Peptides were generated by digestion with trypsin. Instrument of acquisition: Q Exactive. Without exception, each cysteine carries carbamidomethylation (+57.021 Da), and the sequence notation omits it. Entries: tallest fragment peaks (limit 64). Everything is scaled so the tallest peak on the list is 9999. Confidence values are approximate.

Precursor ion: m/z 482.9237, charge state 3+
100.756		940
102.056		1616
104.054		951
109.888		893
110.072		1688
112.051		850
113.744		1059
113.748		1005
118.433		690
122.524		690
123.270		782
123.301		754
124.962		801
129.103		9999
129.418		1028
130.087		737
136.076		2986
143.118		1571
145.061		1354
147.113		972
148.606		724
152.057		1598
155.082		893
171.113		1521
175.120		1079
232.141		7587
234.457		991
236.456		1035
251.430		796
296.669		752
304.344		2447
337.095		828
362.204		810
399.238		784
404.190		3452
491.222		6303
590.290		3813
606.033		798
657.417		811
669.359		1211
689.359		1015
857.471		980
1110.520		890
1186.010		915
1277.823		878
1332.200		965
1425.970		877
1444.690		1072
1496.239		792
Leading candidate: KTSPTATAVVSGDGR
P(correct): 90%
Cleavages seen: 6 of 14
Order not fixed by the main ion series: K1-A8, G12-D13
Peaks accounted for: 232.14: y2, 491.22: y5, 590.29: y6, 404.19: y4, 669.36: b7-18, 175.12: y1, 689.36: y7, 857.47: b9